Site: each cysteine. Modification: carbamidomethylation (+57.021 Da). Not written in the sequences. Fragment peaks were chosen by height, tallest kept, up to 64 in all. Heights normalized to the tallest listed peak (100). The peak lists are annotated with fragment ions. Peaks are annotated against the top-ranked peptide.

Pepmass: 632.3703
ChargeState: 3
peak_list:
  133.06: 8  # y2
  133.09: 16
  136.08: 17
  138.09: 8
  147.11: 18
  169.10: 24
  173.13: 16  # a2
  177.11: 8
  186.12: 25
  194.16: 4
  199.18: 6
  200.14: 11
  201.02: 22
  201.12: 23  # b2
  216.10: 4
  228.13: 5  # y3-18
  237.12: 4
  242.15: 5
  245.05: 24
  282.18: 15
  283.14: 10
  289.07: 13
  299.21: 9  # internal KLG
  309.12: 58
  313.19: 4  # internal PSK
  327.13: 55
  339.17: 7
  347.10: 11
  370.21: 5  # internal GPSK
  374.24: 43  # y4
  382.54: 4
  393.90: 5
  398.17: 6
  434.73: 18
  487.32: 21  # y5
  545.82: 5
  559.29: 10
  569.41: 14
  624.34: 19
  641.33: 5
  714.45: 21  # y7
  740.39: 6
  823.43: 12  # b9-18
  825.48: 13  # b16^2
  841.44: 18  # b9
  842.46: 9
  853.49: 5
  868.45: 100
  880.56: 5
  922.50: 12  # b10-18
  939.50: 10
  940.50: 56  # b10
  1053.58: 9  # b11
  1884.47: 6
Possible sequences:
* VTGPSKPSSVIQNIIKLGG - 99%
Chemical formula: C84H147N23O26; Precursor error: +0.2 ppm; Matched intensity: 32%; Bonds covered: 9 of 18; Source protein: SprC (sprC, A1E5U3); Species: Flavobacterium johnsoniae; Order taken from the database: V1-T2, G3-S9, N13-I14

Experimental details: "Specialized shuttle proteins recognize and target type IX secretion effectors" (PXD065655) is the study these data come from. The origin of the sample is Flavobacterium johnsoniae. Cells cross-linked with DSSO, lysed in DDM, anti-GFP agarose pull-down, short SDS-PAGE stacking, in-gel trypsin digest; nanoLC C18 50 cm, Q Exactive Plus, data-dependent top-10 HCD, label-free quantification. Recorded for this sample: strain: CJ1827 (streptomycin-resistant derivative of ATCC 17061); material: cell lysate; medium: Casitone Yeast Extract (CYE); extract: anti-GFP co-immunoprecipitation after DSSO cross-linking. Protease for the digest: trypsin. Run on Q Exactive Plus. Where isotope peaks gave a fragment's charge, it was converted to its singly charged m/z.